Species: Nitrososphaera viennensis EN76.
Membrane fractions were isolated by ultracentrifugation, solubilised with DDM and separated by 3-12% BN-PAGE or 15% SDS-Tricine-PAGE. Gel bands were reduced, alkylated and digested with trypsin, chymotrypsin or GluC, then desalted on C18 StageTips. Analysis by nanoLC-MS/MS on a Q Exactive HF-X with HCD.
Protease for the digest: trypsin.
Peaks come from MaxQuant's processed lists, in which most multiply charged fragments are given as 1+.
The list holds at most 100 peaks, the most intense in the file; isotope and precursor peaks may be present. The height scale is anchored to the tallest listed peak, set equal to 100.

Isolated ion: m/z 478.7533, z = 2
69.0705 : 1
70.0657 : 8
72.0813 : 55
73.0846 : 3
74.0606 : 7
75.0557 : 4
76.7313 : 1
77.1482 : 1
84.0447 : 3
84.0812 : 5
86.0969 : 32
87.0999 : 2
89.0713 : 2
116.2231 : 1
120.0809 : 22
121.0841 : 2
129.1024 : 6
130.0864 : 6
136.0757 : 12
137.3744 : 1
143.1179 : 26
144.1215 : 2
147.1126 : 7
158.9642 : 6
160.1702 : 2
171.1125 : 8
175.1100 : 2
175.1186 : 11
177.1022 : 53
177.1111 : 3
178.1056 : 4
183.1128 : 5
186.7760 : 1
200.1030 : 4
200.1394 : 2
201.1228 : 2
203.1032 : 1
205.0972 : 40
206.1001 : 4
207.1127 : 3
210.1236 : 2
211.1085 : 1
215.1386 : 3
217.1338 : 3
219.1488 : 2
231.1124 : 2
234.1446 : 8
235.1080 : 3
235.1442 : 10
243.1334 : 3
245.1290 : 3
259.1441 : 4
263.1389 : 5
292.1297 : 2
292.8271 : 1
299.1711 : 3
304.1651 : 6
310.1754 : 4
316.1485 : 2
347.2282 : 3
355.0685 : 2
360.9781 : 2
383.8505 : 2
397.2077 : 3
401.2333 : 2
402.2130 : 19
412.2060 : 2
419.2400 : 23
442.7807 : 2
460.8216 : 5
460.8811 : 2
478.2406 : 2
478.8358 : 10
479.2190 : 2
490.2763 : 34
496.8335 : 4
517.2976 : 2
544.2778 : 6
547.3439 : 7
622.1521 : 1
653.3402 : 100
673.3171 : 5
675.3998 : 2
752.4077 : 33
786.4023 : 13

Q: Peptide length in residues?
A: The peptide has 8 residues.

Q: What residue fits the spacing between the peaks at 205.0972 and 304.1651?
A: Gap of 99.0679 observed, consistent with residue mass 99.0684 for valine (V).

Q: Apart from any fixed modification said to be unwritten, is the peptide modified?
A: No.

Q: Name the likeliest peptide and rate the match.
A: GFVYAPFR 99%

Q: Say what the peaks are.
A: y1 175.1186 | y3 419.2400 | y4 490.2763 | y5 653.3402 | y6 752.4077 | b2 205.0972 | b3 304.1651 | y3-NH3 402.2130 | a2 177.1022 | YA-CO internal 207.1127 | PF-CO internal 217.1338 | YA internal 235.1080 | VY-CO internal 235.1442 | PF internal 245.1290 | VY internal 263.1389 | P immonium 70.0657 | V immonium 72.0813 | F immonium 120.0809 | Y immonium 136.0757 | V immonium iso1 73.0846 | F immonium iso1 121.0841 | a2 iso1 178.1056 | b2 iso1 206.1001